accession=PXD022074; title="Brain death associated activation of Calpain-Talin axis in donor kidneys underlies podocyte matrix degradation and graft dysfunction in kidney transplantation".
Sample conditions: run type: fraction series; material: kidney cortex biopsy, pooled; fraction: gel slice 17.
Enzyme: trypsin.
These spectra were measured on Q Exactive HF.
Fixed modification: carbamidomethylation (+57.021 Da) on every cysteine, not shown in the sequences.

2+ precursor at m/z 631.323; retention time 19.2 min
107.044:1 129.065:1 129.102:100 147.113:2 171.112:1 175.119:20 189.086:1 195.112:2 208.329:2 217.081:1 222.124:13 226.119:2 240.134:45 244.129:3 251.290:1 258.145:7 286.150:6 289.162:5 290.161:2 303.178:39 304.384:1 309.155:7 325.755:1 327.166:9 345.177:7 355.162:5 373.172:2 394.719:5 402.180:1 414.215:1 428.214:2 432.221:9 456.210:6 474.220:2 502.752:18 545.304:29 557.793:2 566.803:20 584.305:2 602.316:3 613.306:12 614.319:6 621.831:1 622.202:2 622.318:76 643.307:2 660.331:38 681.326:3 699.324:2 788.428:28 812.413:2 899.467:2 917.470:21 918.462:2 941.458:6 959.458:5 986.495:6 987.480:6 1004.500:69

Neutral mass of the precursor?
First m/z − 1.00728, then × 2: 1260.631 Da.

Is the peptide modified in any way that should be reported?
No, none to report.

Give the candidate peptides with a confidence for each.
EKSEKDLEQR
Probability: 0.99

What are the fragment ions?
y1+ 175.119
y2+ 303.178
y3+ 432.221
y4+ 545.304
y5+ 660.331
y6+ 788.428
y6++ 394.719
y7+ 917.470
y8+ 1004.500
y8++ 502.752
y9++ 566.803
b2+ 258.145
b3+ 345.177
b4+ 474.220
b5+ 602.316
y2-NH3+ 286.150
y3-H2O+ 414.215
y5-NH3+ 643.307
y7-H2O+ 899.467
y8-H2O+ 986.495
y8-NH3+ 987.480
y9-H2O++ 557.793
b2-H2O+ 240.134
b3-H2O+ 327.166
b4-H2O+ 456.210
b5-H2O+ 584.305
b7-H2O+ 812.413
b8-H2O+ 941.458
prec-H2O++ 622.318
int. SE-CO 189.086
int. SE 217.081
int. KD 244.129
int. EKD-H2O 355.162
int. EKD 373.172

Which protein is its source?
V-type proton ATPase subunit D (ATP6V1D, Q9Y5K8), residues 214 to 223.

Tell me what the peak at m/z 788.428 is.
m/z 788.428: y6+, the last 6 residues (KDLEQR), charge 1+.

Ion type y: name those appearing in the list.
y1, y2, y3, y4, y5, y6, y7, y8 and y9.